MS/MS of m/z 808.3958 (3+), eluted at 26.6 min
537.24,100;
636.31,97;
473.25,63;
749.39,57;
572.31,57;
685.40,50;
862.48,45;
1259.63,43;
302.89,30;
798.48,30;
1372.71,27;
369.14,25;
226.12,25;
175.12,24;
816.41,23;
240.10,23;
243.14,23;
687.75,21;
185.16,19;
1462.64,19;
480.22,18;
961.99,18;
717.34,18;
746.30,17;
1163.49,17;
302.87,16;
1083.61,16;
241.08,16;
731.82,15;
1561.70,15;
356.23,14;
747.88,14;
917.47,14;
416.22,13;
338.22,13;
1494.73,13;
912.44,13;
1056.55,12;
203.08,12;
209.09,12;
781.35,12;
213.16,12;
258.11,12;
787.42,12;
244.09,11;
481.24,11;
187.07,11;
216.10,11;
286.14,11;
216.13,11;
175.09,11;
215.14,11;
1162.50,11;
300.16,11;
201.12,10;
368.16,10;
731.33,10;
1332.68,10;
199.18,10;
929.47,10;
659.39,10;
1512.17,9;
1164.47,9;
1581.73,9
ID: AMQ(+0.98)DAEVSKSDIGEVILVGGM(+15.99)TR [favoured]
Precursor neutral mass: 2422.166 Da
Assignments: {"175.09": "a2+", "175.12": "y1+", "203.08": "b2+", "286.14": "DIG internal", "300.16": "AEV internal", "416.22": "y4-CH4SO+", "473.25": "y5-CH4SO+", "480.22": "y4+", "537.24": "y5+", "572.31": "y6-CH4SO+", "636.31": "y6+", "685.40": "y7-CH4SO+", "731.82": "b14++", "746.30": "b7+", "749.39": "y7+", "781.35": "b15++", "787.42": "y15-NH3++", "798.48": "y8-CH4SO+", "862.48": "y8+", "1083.61": "y11-CH4SO+", "1163.49": "b11+", "1462.64": "b14+", "1561.70": "b15+"}

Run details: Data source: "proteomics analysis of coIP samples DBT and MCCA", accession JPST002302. The analysed material came from Mus musculus. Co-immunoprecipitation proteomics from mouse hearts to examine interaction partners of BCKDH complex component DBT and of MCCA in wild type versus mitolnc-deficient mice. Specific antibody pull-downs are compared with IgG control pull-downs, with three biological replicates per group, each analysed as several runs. Experimental condition: genotype: wild type; treatment: anti-DBT antibody pull-down. The peptides come from proteins digested with trypsin. The measurements used Q Exactive as the mass spectrometer and HCD for fragmentation.